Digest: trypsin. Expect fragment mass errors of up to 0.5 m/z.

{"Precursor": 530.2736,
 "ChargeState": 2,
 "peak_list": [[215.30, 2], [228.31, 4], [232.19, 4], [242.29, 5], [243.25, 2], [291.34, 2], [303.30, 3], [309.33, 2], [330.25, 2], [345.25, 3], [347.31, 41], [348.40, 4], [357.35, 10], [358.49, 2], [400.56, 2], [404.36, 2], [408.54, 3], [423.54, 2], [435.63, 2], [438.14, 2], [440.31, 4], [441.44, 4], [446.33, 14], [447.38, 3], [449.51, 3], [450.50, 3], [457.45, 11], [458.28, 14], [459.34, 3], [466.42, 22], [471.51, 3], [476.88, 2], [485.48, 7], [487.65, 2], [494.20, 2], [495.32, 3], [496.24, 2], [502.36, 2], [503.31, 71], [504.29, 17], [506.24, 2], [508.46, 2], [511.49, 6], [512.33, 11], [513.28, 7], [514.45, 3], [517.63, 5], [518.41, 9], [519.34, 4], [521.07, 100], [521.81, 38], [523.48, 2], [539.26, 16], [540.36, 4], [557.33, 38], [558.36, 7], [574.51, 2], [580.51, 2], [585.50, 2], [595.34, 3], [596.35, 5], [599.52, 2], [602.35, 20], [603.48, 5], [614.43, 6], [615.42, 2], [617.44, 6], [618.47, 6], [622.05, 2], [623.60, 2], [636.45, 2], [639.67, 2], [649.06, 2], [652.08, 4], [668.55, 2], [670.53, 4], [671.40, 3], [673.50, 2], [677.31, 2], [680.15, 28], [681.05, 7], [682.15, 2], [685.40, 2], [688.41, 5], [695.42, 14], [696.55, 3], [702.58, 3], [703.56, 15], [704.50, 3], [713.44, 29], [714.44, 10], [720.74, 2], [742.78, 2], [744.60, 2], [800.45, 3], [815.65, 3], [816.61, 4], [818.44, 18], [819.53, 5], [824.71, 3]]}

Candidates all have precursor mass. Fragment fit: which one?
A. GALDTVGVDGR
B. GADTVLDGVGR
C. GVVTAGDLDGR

(A)
Matched b and y fragment ions: 14 for A, 8 for B and 6 for C.

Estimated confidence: 99%
Peaks accounted for:
ion	m/z
y2	232.19
y3	347.31
y4	446.33
y5	503.31
y6	602.35
y7	703.56
y8	818.44
y9++	466.42
b3	242.29
b4	357.35
b5	458.28
b6	557.33
b7	614.43
b8	713.44
y9-H2O++	457.45
b5-H2O	440.31
b6-H2O	539.26
b7-H2O	596.35
b8-H2O	695.42
p-H2O++	521.07
b4 M+1	358.49
y4 M+1	447.38
b5 M+1	459.34
y5 M+1	504.29
b6-H2O M+1	540.36
b6 M+1	558.36
y6 M+1	603.48
b7 M+1	615.42
b8-H2O M+1	696.55
y7 M+1	704.50
b8 M+1	714.44
y8 M+1	819.53